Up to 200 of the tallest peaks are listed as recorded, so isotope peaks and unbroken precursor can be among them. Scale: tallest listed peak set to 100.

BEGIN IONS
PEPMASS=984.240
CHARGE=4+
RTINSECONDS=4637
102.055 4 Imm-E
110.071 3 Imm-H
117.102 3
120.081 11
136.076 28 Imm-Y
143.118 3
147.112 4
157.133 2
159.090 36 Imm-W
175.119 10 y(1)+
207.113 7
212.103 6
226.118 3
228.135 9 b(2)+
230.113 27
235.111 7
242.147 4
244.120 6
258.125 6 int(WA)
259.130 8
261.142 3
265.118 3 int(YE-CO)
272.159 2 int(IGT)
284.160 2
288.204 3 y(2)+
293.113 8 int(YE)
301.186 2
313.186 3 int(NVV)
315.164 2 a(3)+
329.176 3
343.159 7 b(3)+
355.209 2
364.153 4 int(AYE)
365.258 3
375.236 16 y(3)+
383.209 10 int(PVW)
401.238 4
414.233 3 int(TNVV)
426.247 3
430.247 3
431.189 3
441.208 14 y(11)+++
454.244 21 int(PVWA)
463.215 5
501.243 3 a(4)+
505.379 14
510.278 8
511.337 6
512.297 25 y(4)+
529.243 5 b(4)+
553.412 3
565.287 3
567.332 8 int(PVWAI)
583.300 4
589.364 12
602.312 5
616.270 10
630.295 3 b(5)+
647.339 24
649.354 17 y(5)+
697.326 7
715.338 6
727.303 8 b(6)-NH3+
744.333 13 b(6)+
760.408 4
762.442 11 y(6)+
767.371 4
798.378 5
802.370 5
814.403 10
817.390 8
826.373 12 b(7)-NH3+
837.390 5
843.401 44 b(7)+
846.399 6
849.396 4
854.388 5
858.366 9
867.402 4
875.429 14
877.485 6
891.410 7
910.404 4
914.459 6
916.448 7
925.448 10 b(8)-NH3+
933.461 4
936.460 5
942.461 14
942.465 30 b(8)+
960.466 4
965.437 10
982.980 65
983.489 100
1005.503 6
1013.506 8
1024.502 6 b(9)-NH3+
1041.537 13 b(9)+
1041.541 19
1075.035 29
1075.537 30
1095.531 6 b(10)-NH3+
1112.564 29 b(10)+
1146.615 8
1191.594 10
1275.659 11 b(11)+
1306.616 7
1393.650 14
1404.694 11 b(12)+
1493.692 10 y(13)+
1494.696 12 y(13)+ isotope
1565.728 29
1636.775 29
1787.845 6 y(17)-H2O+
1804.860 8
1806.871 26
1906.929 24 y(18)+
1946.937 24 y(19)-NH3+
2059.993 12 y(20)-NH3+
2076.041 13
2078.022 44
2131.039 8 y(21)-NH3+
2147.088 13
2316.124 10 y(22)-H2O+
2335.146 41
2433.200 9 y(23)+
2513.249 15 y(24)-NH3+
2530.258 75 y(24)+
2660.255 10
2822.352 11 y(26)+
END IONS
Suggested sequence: VQDWTNVVVAYEPVWAIGTGLAATAEDAQ(deam)DIHHSIR, probability 35% or VQDWTNVVVAYEPVWAIGTGLAATAEDAQDIHHSIR selected as M+1, probability 15% or none of these, probability 50%
Precursor neutral mass: 3932.931 Da

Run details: The enzyme used for digestion was trypsin.